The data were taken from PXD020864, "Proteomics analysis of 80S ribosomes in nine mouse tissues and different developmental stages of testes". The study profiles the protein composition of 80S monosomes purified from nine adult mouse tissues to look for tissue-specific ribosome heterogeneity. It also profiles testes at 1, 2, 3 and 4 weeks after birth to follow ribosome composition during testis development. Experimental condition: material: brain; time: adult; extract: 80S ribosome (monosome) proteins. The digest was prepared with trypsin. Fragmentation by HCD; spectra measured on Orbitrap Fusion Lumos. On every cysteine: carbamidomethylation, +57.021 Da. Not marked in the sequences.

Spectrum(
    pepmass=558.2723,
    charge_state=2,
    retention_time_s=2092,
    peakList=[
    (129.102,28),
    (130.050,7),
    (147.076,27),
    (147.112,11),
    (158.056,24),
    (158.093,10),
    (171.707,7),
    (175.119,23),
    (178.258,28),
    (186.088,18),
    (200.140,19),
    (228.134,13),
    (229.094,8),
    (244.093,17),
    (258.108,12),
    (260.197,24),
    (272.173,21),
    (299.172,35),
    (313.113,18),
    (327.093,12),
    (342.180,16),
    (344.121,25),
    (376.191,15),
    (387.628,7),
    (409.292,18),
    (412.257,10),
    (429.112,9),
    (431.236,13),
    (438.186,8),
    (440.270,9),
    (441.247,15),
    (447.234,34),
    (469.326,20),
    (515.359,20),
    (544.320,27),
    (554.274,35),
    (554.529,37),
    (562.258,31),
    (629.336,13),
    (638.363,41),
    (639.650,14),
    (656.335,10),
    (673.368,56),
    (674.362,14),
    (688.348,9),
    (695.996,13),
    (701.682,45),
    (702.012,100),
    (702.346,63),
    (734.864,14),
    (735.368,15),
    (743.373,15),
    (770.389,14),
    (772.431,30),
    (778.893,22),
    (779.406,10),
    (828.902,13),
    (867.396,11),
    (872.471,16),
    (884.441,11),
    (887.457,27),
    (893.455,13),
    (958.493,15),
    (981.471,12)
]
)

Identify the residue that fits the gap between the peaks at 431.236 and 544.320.
Between the peaks lies a gap of 113.084, matching leucine or isoleucine (L/I), for which the residue mass is 113.084.

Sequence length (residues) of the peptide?
Peptide length = 9 residues.

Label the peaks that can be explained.
175.12 is y(1)+ +R; 431.24 is y(3)+ +QQ; 544.32 is y(4)+ +L; 673.37 is y(5)+ +E; 772.43 is y(6)+ +V; 887.46 is y(7)+ +D; 958.49 is y(8)+ +A; 158.06 is b(1)+ +(carb)-N; 229.09 is b(2)+ +A; 344.12 is b(3)+ +D; 158.09 is y(1)-NH3+; 656.34 is y(5)-NH3+; 327.09 is b(3)-NH3+

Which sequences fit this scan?
#1 (carb)-NADVELQQR (0.85)